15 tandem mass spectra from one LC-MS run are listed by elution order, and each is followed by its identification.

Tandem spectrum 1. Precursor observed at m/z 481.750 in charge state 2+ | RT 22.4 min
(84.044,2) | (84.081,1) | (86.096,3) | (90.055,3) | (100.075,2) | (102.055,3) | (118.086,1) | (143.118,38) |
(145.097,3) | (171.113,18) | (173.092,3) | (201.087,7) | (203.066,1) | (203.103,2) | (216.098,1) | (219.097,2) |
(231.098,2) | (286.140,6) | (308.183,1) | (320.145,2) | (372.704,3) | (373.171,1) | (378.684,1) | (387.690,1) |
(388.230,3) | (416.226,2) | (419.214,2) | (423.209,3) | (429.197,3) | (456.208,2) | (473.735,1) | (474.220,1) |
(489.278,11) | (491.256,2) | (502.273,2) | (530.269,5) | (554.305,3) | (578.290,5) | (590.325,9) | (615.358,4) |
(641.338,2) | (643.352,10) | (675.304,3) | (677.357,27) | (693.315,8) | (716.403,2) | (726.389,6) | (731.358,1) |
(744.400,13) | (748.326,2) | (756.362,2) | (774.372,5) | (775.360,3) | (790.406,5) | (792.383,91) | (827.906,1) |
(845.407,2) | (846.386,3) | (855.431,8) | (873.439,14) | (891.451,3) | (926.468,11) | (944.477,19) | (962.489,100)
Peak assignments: 118.086 y1; 388.230 y3; 489.278 y4; 590.325 y5; 677.357 y6; 792.383 y7; 891.451 y8; 171.113 b2; 286.140 b3; 373.171 b4; 474.220 b5; 845.407 b8; 423.209 b8²⁺; 100.075 y1-H2O; 774.372 y7-H2O; 775.360 y7-NH3; 387.690 y7-H2O²⁺; 873.439 y8-H2O; 456.208 b5-H2O; 143.118 a2; 962.489 parent; 203.066 internal DS; 203.103 internal TT; 216.098 internal TN
Candidates, best first: {"AVDSTTNRV": 0.99}
Mods: none
Explained intensity: 69%
Species: Homo sapiens
Precursor neutral mass: 961.485 Da

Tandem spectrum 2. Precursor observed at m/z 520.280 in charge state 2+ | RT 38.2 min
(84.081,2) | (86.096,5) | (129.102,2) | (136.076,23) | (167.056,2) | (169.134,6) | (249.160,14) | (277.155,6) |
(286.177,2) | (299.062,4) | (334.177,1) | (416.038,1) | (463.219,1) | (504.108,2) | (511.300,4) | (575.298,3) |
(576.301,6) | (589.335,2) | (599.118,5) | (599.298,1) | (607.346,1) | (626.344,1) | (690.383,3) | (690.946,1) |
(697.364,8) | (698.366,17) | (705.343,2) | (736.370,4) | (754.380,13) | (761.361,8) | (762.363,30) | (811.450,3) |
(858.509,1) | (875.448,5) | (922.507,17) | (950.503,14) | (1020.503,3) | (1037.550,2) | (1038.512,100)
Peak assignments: 286.177 y3; 607.346 b5; 754.380 b6; 950.503 b8; 589.335 b5-H2O; 690.383 b6-CH4SO; 736.370 b6-H2O; 922.507 a8; 84.081 imm(K-NH3); 86.096 imm(L/I); 136.076 imm(Y)
Candidates, best first: {"KLYTTM[Oxidation]PVA": 0.90}
Mods: oxidation on M6
Explained intensity: 27%
Species: Homo sapiens
Precursor neutral mass: 1038.545 Da
Likely interfering peptide: YLGEGPRM[Oxidation]V [z=2] - 277.155 b2; 334.177 b3; 463.219 b4; 575.298 y5; 761.361 y7

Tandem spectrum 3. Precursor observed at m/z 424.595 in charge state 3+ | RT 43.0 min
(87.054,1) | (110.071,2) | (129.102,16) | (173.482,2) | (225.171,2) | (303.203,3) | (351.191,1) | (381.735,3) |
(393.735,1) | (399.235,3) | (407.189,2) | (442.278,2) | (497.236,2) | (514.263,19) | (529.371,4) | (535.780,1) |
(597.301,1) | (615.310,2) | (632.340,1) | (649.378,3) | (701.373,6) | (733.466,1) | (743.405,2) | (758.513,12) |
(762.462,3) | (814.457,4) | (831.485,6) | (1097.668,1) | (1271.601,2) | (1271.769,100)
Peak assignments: 303.203 y3; 529.371 y5; 758.513 y7; 399.235 b3; 514.263 b4; 615.310 b5; 743.405 b6; 1097.668 b9; 497.236 b4-NH3; 597.301 b5-H2O; 1271.769 parent
Candidates, best first: {"RLEDTKLIKGV": 0.99}
Mods: none
Explained intensity: 72%
Species: Homo sapiens
Precursor neutral mass: 1270.763 Da

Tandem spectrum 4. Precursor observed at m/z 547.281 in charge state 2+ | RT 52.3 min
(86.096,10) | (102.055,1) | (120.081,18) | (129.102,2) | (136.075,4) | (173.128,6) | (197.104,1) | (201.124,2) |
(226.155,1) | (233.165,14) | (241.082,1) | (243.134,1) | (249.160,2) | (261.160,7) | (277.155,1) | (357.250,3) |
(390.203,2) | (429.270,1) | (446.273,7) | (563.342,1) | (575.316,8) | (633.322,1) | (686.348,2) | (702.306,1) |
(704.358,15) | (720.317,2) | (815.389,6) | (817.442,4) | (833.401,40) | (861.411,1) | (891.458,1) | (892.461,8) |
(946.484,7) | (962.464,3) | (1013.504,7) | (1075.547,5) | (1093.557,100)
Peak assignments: 446.273 y4; 575.316 y5; 704.358 y6; 833.401 y7; 946.484 y8; 261.160 b2; 390.203 b3; 861.411 b7; 962.464 b8; 686.348 y6-H2O; 815.389 y7-H2O; 233.165 a2; 1093.557 parent; 243.134 internal LE; 86.096 imm(L/I); 102.055 imm(E); 120.081 imm(F)
Candidates, best first: {"FLEEEGRTL": 0.99}
Mods: none
Explained intensity: 81%
Species: Homo sapiens
Precursor neutral mass: 1092.547 Da

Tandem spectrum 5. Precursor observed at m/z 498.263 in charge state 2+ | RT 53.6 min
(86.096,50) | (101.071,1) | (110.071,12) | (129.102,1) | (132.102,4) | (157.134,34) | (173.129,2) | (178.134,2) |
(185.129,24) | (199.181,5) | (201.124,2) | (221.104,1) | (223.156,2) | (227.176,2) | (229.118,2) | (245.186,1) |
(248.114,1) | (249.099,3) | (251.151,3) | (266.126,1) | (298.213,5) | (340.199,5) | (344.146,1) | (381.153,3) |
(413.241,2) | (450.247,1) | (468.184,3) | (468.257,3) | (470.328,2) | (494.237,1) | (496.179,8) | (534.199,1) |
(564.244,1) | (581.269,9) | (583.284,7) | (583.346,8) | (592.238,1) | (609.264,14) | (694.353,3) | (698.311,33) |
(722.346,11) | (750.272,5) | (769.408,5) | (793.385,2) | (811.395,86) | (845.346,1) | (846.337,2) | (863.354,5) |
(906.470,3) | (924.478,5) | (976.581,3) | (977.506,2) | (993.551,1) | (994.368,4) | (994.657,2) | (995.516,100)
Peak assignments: 340.199 y3; 468.257 y4; 583.284 y5; 698.311 y6; 811.395 y7; 924.478 y8; 185.129 b2; 298.213 b3; 413.241 b4; 793.385 b7; 906.470 b8; 450.247 y4-H2O; 157.134 a2; 995.516 parent; 199.181 internal LL-CO; 201.124 internal LD-CO; 223.156 internal HL-CO; 227.176 internal LL; 229.118 internal LD; 251.151 internal HL; 266.126 internal QH; 344.146 internal LDD; 381.153 internal DQH; 494.237 internal DQHL; 496.179 internal DDQH; 86.096 imm(L/I); 101.071 imm(Q); 110.071 imm(H)
Candidates, best first: {"ALLDDQHLA": 0.99}
Mods: none
Explained intensity: 80%
Species: Homo sapiens
Precursor neutral mass: 994.511 Da

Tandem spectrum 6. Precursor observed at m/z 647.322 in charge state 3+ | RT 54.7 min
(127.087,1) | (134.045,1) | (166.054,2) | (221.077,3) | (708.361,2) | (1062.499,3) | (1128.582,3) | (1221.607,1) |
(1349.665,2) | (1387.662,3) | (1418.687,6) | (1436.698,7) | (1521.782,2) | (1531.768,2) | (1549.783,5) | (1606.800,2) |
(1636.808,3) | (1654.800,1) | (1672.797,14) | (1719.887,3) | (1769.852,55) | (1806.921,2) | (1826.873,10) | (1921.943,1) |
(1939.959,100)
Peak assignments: 134.045 y1; 221.077 y2; 1062.499 y9; 1387.662 y12; 1672.797 y15; 1769.852 y16; 1826.873 y17; 1606.800 b15; 1719.887 b16; 1806.921 b17; 1654.800 y15-H2O; 1939.959 parent
Candidates, best first: {"LGPPSTPLDHRGYQSLSD": 0.90}
Mods: none
Explained intensity: 84%
Species: Homo sapiens
Precursor neutral mass: 1938.944 Da

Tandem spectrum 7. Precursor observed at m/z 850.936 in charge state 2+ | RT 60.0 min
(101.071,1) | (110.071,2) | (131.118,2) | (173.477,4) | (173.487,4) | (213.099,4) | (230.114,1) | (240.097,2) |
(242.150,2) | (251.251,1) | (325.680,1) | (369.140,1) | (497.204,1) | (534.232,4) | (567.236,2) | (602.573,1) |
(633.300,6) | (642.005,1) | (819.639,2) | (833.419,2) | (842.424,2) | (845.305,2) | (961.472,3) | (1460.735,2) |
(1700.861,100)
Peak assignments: 213.099 y2; 534.232 y5; 633.300 y6; 833.419 y8; 961.472 y9; 242.150 b2; 842.424 parent-NH3²⁺; 1700.861 parent; 101.071 imm(Q); 110.071 imm(H)
Candidates, best first: {"LQQEQLQTVVGTYHG": 0.90}
Mods: none
Explained intensity: 82%
Species: Homo sapiens
Precursor neutral mass: 1699.857 Da

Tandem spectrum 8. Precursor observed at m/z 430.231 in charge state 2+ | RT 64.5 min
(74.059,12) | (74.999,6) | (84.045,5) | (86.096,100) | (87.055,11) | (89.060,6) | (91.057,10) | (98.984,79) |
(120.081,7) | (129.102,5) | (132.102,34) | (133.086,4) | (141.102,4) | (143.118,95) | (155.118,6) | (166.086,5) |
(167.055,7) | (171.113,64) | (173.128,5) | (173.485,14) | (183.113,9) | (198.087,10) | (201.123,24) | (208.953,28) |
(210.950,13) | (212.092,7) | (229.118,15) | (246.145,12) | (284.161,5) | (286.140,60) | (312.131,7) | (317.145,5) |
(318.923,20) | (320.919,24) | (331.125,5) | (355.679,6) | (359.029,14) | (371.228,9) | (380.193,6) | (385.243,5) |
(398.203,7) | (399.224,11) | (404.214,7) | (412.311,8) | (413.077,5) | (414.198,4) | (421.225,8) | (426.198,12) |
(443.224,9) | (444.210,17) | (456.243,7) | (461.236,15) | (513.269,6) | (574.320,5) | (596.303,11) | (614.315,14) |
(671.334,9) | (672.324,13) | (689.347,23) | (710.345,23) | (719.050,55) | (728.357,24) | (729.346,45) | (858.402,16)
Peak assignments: 132.102 y1; 246.145 y2; 404.214 y4; 461.236 y5; 574.320 y6; 689.347 y7; 171.113 b2; 286.140 b3; 399.224 b4; 456.243 b5; 513.269 b6; 614.315 b7; 728.357 b8; 229.118 y2-NH3; 443.224 y5-H2O; 444.210 y5-NH3; 671.334 y7-H2O; 672.324 y7-NH3; 596.303 b7-H2O; 710.345 b8-H2O; 143.118 a2; 371.228 a4; 421.225 parent-H2O²⁺; 74.059 imm(T); 86.096 imm(L/I); 87.055 imm(N)
Candidates, best first: {"AVDLGGTNL": 0.99}
Mods: none
Explained intensity: 55%
Species: Homo sapiens
Precursor neutral mass: 858.447 Da

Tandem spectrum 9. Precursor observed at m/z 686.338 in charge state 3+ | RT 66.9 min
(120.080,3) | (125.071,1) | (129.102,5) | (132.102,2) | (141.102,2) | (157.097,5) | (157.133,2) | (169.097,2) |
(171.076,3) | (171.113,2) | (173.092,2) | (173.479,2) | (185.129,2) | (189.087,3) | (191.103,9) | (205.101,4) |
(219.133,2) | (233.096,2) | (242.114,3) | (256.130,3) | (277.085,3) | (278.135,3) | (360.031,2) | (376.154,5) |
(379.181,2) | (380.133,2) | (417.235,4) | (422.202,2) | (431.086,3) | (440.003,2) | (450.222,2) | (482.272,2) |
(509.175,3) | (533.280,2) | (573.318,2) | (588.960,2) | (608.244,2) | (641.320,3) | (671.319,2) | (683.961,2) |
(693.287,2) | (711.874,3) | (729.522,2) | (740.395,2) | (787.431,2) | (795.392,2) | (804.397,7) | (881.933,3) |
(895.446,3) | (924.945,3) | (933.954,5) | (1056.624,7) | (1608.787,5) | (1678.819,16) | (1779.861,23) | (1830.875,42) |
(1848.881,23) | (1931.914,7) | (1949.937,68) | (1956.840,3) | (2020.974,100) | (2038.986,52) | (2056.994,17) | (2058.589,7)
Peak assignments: 191.103 y2; 278.135 y3; 379.181 y4; 450.222 y5; 233.096 b2; 380.133 b3; 509.175 b4; 608.244 b5; 1678.819 b15; 1779.861 b16; 933.954 b17²⁺; 173.092 y2-H2O; 804.397 b7-CH4SO; 795.392 b14-H2O²⁺; 881.933 b16-NH3²⁺; 1848.881 b17-H2O; 924.945 b17-H2O²⁺; 1949.937 b18-H2O; 205.101 a2; 2056.994 parent; 256.130 internal SPA; 376.154 internal M[Oxidation]EV; 120.080 imm(F)
Candidates, best first: {"TMM[Oxidation]EVFLQEKSPAVATSTA": 0.95}
Mods: oxidation on M3
Explained intensity: 41%
Species: Homo sapiens
Precursor neutral mass: 2055.992 Da

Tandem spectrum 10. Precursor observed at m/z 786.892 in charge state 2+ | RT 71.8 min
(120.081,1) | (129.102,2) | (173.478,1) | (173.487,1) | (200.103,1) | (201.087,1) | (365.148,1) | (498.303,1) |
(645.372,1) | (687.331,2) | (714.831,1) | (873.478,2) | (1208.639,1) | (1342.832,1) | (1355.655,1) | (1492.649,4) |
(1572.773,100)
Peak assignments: 365.148 y3; 498.303 b5; 645.372 b6; 873.478 b8; 1208.639 b11; 1355.655 b12; 200.103 y2-H2O; 201.087 y2-NH3; 1572.773 parent; 120.081 imm(F)
Candidates, best first: {"ALKGQFLDFSTM[Oxidation]QA": 0.90}
Mods: oxidation on M12
Explained intensity: 90%
Species: Homo sapiens
Precursor neutral mass: 1571.769 Da

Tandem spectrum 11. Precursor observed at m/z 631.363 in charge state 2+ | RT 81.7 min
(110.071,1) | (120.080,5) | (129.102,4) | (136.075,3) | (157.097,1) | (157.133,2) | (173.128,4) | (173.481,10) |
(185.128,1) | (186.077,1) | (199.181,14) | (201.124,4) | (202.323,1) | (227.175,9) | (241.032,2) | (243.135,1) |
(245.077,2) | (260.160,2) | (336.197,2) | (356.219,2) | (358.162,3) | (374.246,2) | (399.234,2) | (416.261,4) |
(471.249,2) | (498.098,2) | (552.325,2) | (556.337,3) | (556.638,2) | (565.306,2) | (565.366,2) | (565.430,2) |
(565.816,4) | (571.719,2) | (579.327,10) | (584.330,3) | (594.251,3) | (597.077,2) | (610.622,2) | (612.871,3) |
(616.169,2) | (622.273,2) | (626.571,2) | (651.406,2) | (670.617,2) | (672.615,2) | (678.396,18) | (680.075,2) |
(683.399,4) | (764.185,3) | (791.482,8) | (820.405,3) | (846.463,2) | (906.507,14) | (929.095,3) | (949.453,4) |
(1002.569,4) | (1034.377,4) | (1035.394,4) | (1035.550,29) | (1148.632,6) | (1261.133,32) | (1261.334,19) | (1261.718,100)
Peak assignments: 260.160 y2; 416.261 y3; 579.327 y4; 678.396 y5; 791.482 y6; 906.507 y7; 1035.550 y8; 1148.632 y9; 227.175 b2; 356.219 b3; 471.249 b4; 584.330 b5; 683.399 b6; 846.463 b7; 1002.569 b8; 565.816 b9²⁺; 243.135 y2-NH3; 399.234 y3-NH3; 199.181 a2; 556.337 a5; 1261.718 parent; 358.162 internal LED; 136.075 imm(Y)
Candidates, best first: {"LLEDIVYRQL": 0.99}
Mods: none
Explained intensity: 62%
Species: Homo sapiens
Precursor neutral mass: 1260.711 Da

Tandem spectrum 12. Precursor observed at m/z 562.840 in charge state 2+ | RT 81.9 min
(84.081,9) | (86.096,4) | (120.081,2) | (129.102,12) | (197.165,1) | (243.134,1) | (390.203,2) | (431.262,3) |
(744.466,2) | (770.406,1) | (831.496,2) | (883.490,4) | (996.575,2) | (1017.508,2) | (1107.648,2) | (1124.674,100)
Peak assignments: 770.406 y6; 883.490 y7; 996.575 y8; 744.466 b6; 831.496 b7; 1124.674 parent; 84.081 imm(K-NH3); 86.096 imm(L/I); 120.081 imm(F)
Candidates, best first: {"KLIEFLSKF": 0.90}
Mods: none
Explained intensity: 84%
Species: Homo sapiens
Precursor neutral mass: 1123.665 Da

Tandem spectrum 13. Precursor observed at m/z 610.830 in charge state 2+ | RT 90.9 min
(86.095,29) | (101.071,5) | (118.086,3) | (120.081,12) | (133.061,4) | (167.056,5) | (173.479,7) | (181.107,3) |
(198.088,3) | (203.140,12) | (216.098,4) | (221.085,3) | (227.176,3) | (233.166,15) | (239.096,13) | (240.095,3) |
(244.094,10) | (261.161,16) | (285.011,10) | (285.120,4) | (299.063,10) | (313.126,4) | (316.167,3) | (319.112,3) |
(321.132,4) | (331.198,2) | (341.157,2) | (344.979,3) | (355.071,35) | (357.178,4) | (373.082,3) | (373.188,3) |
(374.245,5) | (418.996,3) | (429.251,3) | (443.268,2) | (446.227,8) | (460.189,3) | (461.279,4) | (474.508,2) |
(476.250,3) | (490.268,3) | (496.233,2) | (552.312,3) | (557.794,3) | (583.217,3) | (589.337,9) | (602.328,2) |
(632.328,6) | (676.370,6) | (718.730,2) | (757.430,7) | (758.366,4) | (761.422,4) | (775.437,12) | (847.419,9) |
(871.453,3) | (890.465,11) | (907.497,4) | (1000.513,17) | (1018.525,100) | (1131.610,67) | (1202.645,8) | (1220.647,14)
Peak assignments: 203.140 y2; 331.198 y3; 446.227 y4; 632.328 y6; 847.419 y8; 261.161 b2; 374.245 b3; 461.279 b4; 589.337 b5; 676.370 b6; 775.437 b7; 890.465 b8; 1018.525 b9; 1131.610 b10; 443.268 b4-H2O; 757.430 b7-H2O; 1000.513 b9-H2O; 233.166 a2; 198.088 internal SQ-H2O; 216.098 internal SQ; 227.176 internal LL; 244.094 internal DQ; 357.178 internal DQL; 86.095 imm(L/I); 101.071 imm(Q); 120.081 imm(F)
Candidates, best first: {"FLLSQSVDQLA": 0.99}
Mods: none
Explained intensity: 66%
Species: Homo sapiens
Precursor neutral mass: 1219.645 Da

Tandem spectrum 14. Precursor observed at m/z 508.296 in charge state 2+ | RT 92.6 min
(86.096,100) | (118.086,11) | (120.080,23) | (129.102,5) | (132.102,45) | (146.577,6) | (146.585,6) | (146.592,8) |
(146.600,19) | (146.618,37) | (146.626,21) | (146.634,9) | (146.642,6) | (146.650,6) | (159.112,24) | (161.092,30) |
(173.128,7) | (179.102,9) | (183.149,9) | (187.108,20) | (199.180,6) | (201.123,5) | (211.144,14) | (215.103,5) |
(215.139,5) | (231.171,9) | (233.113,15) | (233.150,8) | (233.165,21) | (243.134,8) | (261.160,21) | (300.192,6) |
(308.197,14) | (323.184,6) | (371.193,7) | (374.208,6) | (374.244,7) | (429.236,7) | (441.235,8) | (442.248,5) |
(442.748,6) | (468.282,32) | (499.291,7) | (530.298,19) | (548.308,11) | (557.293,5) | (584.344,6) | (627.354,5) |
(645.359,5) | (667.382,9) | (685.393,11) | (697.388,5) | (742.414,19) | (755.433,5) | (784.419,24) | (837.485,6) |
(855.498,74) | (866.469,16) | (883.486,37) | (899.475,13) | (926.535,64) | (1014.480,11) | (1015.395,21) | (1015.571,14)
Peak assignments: 161.092 y2; 468.282 y5; 755.433 y8; 261.160 b2; 374.244 b3; 548.308 b5; 645.359 b6; 742.414 b7; 855.498 b8; 926.535 b9; 530.298 b5-H2O; 627.354 b6-H2O; 837.485 b8-H2O; 233.165 a2; 499.291 parent-H2O²⁺; 173.128 internal LS-CO; 183.149 internal PL-CO; 201.123 internal LS; 211.144 internal PL; 308.197 internal PPL; 86.096 imm(L/I); 120.080 imm(F)
Candidates, best first: {"FLLSSPPLAA": 0.99}
Mods: none
Explained intensity: 49%
Species: Homo sapiens
Precursor neutral mass: 1014.577 Da

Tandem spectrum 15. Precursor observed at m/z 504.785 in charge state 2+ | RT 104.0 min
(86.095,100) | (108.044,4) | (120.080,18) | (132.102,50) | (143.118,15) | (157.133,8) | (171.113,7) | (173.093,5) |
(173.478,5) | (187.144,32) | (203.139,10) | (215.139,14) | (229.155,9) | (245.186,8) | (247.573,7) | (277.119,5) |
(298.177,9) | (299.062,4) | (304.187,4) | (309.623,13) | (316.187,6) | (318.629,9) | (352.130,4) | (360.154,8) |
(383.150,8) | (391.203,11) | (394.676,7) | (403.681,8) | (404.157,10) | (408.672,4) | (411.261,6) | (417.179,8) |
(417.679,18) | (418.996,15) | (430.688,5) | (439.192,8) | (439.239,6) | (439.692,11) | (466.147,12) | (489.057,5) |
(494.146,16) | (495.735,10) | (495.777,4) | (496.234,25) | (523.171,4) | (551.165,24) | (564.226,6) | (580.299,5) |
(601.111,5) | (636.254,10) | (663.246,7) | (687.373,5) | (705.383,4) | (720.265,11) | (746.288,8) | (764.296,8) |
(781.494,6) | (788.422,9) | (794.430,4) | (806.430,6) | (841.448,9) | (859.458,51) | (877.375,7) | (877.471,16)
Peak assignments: 132.102 y1; 203.139 y2; 304.187 y3; 580.299 y5; 794.430 y7; 215.139 b2; 316.187 b3; 705.383 b6; 806.430 b7; 877.471 b8; 298.177 b3-H2O; 411.261 b4-H2O; 687.373 b6-H2O; 788.422 b7-H2O; 859.458 b8-H2O; 187.144 a2; 495.777 parent-H2O²⁺; 173.093 internal TA; 277.119 internal FE; 86.095 imm(L/I); 120.080 imm(F)
Candidates, best first: {"TLTIFETAL": 0.99}
Mods: none
Explained intensity: 48%
Species: Homo sapiens
Precursor neutral mass: 1007.555 Da

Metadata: Source species: Homo sapiens. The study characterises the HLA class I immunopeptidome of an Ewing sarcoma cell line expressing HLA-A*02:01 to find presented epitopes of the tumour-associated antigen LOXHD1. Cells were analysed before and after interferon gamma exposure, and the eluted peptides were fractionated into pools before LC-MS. Recorded for this sample: run type: fraction series; strain: SK-N-MC expressing HLA-A*02:01; material: cells; health: Ewing sarcoma; treatment: untreated; extract: HLA class I peptides (bb7.2 immunoprecipitation); fraction: 8. Which protease was used? None; the peptides were measured undigested. Instrument = Orbitrap Fusion.